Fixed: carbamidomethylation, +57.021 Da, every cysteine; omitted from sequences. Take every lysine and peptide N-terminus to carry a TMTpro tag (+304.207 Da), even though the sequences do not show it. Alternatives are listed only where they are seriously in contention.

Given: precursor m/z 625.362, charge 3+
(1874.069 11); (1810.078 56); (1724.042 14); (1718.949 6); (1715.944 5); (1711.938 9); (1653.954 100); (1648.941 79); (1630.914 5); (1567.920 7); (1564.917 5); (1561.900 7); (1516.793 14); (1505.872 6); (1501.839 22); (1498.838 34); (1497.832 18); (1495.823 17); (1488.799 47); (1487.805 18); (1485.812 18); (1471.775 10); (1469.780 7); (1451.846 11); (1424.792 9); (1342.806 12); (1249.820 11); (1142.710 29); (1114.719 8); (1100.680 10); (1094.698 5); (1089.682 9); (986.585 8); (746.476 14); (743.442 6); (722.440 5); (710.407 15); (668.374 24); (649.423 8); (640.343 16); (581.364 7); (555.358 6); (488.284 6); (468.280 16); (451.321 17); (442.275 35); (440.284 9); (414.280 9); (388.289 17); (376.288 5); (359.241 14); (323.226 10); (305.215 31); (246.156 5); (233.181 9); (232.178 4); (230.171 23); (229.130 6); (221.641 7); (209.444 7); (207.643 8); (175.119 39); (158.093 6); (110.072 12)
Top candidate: YLEKPM(ox)EIAR
Match confidence: confident
Modified residues: oxidation on M6 | Calculated mass: 1873.0629 Da | Matched intensity: 27% | Protein match: Signal transducer and activator of transcription 3 (STAT3, P40763) | Position in protein: 94-103 | Precursor neutral mass: 1873.064 Da
Peak annotations: 158.093 [y1-NH3], 175.119 [y1], 229.130 [y2-NH3], 246.156 [y2], 305.215 [cleaved tag], 359.241 [y3], 440.284 [a1], 468.280 [b1], 488.284 [y4], 581.364 [b2], 668.374 [y6-CH4SO], 710.407 [b3], 1100.680 [y7-CH4SO], 1114.719 [a4], 1142.710 [b4], 1342.806 [y9-CH4SO], 1451.846 [b7-CH4SO], 1497.832 [b7-H2O], 1874.069 [prec]

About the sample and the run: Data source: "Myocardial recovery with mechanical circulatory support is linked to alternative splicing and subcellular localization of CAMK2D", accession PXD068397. organism=Homo sapiens. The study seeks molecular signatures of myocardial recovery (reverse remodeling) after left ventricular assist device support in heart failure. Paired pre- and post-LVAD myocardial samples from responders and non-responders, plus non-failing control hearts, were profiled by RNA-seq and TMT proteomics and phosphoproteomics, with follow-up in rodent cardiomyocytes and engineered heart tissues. The peptides result from digestion with trypsin. Instrument = Q Exactive HF-X. Processing: isotope clusters collapsed and converted to charge 1; other peaks left as measured.